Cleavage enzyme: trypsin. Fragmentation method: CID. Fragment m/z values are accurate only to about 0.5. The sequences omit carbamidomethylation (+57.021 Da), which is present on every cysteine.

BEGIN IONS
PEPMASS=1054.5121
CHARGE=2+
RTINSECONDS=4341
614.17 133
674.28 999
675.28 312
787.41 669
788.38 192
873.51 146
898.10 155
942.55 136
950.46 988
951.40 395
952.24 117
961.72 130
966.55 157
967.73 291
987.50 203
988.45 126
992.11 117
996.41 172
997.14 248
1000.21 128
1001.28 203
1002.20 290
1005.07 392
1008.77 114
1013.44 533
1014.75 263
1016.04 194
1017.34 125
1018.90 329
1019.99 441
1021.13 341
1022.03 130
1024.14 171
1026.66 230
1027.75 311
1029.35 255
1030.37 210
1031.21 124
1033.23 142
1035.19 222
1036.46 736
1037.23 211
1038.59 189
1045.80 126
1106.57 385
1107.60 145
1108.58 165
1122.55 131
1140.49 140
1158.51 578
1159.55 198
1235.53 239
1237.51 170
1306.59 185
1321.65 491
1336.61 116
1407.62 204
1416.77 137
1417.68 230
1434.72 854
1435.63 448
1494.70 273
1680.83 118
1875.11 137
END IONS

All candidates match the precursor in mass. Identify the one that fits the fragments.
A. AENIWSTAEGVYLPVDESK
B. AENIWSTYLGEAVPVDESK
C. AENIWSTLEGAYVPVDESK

A

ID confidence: almost certain
Annotation:
ion	m/z
b(5)	614.17
y(6)	674.28
y(6) 13C	675.28
y(7)	787.41
y(7) 13C	788.38
b(8)	873.51
y(8)	950.46
y(8) 13C	951.40
y(18)++	1018.90
prec-H2O++	1045.80
y(10)	1106.57
y(10) 13C	1107.60
b(11)-H2O	1140.49
b(11)	1158.51
b(11) 13C	1159.55
y(11)	1235.53
y(12)	1306.59
b(12)	1321.65
y(13)	1407.62
b(13)-NH3	1417.68
b(13)	1434.72
b(13) 13C	1435.63
y(14)	1494.70
y(15)	1680.83